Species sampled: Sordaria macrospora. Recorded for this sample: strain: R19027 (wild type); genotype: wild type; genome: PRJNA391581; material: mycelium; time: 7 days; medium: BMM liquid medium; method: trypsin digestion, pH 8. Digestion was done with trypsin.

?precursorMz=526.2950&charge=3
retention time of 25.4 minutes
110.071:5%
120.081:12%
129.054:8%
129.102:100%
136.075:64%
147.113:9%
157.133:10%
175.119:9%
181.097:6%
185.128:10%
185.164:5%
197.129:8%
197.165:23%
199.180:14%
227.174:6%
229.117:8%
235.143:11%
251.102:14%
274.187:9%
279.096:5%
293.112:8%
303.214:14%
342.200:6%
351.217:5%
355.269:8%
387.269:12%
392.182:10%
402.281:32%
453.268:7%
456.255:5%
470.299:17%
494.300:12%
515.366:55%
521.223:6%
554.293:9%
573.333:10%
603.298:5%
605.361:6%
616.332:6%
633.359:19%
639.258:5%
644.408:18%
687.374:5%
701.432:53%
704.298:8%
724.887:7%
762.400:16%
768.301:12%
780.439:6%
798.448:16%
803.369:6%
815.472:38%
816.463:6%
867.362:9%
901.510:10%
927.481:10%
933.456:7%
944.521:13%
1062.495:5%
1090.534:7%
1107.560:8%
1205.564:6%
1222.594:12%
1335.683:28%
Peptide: KILDYENGEIVRK 0.99
Precursor error: +0.7 ppm
Species: Sordaria macrospora
Measured neutral mass: 1575.863 Da
Order not shown by the fragments: none
Labelled peaks:
110.071:5% n/a
120.081:12% n/a
129.054:8% n/a
129.102:100% y1-H2O
136.075:64% imm(Y)
147.113:9% y1
157.133:10% n/a
175.119:9% n/a
181.097:6% n/a
185.128:10% n/a
185.164:5% n/a
197.129:8% n/a
197.165:23% n/a
199.180:14% int. IL-CO
227.174:6% int. IL
229.117:8% int. LD
235.143:11% n/a
251.102:14% int. DY-CO
274.187:9% n/a
279.096:5% int. DY
293.112:8% int. YE
303.214:14% y2
342.200:6% int. ILD
351.217:5% y6^2
355.269:8% b3
387.269:12% n/a
392.182:10% int. LDY
402.281:32% y3
453.268:7% b4-NH3
456.255:5% n/a
470.299:17% b4
494.300:12% n/a
515.366:55% y4
521.223:6% int. LDYE
554.293:9% y9^2
573.333:10% n/a
603.298:5% y10-NH3^2
605.361:6% a5
616.332:6% b5-NH3
633.359:19% b5
639.258:5% n/a
644.408:18% y5
687.374:5% n/a
701.432:53% y6
704.298:8% n/a
724.887:7% y12^2
762.400:16% b6
768.301:12% n/a
780.439:6% n/a
798.448:16% y7-NH3
803.369:6% n/a
815.472:38% y7
816.463:6% n/a
867.362:9% n/a
901.510:10% n/a
927.481:10% y8-NH3
933.456:7% b8
944.521:13% y8
1062.495:5% b9
1090.534:7% y9-NH3
1107.560:8% y9
1205.564:6% y10-NH3
1222.594:12% y10
1335.683:28% y11